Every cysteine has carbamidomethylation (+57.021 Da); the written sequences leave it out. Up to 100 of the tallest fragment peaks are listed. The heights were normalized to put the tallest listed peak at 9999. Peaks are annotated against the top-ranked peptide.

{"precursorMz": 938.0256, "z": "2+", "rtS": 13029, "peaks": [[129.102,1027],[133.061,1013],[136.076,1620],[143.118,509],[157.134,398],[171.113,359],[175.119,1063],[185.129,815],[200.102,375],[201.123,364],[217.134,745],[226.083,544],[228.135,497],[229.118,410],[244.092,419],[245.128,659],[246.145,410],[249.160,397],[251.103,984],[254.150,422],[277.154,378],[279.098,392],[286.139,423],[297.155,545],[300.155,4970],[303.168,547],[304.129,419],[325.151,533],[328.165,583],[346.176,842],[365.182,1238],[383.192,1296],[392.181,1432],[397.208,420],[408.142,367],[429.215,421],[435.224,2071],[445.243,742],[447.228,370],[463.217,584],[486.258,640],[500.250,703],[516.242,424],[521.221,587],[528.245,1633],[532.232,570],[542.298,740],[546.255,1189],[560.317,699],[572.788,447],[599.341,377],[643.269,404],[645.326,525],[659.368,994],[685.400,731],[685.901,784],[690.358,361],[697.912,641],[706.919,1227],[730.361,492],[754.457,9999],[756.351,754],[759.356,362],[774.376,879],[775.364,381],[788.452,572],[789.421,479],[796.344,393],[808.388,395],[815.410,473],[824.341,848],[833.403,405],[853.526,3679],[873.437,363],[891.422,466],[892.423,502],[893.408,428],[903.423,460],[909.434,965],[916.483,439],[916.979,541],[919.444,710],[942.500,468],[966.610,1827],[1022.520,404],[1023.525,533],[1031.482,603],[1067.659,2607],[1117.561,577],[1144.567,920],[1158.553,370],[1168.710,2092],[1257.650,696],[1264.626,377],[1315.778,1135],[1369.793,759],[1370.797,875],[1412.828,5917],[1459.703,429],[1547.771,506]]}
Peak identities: y7 754.46; y13 1412.83; b3 300.16; y8 853.53; y10 1067.66; y11 1168.71; a4 435.22; y9 966.61; imm. Y 136.08; y13^2 706.92; y12 1315.78; y1 175.12; int DY-CO 251.10; b8 909.43; int PFT 346.18; b2 185.13; int PF-CO 217.13; int PF 245.13; y13-H2O^2 697.91; b4 463.22; int PFT-H2O 328.17; y14^2 788.45; int LG-CO 143.12; b8-H2O isotope 892.42; int NL 228.14; b8-H2O 891.42; b9 1022.52; a2 157.13; b7 808.39; int DY 279.10; int LG 171.11
Candidate: IADYPFTTLVPNLGVVR
ID confidence: firm, 99%
Formula: C88H139N21O24
Precursor mass error: +3.4 ppm
Backbone bonds with an ion: 10 of 16
Measured neutral mass: 1874.037 Da
Stretches of unproven order: I1-A2, P11-V16

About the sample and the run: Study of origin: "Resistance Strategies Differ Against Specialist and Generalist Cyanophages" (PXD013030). Conditions of this sample: organism: Synechococcus; treatment: cyanophage infection. Digestion was done with trypsin. The mass spectrometer used was Q Exactive, with HCD as the fragmentation method.